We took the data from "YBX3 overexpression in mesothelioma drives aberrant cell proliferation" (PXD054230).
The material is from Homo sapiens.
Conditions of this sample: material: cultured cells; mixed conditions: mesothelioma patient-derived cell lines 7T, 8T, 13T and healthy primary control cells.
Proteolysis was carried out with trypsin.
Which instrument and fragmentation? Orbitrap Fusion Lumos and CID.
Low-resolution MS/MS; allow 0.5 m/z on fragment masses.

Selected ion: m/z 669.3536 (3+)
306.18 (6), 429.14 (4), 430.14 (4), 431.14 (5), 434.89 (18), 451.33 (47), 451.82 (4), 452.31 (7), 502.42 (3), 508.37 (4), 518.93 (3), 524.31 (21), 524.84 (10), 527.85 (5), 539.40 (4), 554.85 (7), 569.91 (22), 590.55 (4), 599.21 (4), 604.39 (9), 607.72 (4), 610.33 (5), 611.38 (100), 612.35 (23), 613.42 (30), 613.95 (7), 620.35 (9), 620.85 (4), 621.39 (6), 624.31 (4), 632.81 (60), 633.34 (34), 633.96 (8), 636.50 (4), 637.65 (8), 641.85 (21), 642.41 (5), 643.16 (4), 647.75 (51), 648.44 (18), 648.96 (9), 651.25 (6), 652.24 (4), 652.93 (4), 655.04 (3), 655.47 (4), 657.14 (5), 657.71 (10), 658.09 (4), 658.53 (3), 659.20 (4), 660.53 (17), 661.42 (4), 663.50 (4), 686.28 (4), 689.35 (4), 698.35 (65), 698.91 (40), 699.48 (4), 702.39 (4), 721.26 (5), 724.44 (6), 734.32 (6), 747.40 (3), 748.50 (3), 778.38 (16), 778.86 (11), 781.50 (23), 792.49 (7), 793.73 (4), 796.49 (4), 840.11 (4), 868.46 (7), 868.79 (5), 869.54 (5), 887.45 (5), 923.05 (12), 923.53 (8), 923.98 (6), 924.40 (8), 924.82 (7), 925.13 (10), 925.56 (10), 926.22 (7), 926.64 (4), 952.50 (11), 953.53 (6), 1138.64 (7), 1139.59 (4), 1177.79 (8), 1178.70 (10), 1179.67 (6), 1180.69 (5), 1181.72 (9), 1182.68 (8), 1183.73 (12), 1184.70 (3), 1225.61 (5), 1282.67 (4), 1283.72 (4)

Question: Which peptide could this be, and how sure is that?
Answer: [TMTpro]-MLATAC[Carbamidomethyl]WSGLC[Carbamidomethyl]K[TMTpro] (confident, 99%)

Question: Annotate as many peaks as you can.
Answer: y5++ at 434.89; y1+ at 451.33; y6++ at 527.85; b7++ at 569.91; b8-H2O++ at 604.39; y2+ at 611.38; y2+ M+1 at 612.35; b8++ at 613.42; b3+ at 620.35; b9-H2O++ at 632.81; b9++ at 641.85; b10++ at 698.35; y3+ at 724.44; b11++ at 778.38; y4+ at 781.50; b5+ at 792.49; y5+ at 868.46; b6+ at 952.50; b6+ M+1 at 953.53; b7+ at 1138.64; b7+ M+1 at 1139.59; b8+ at 1225.61; b9+ at 1282.67; b9+ M+1 at 1283.72

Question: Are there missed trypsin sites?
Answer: It has none.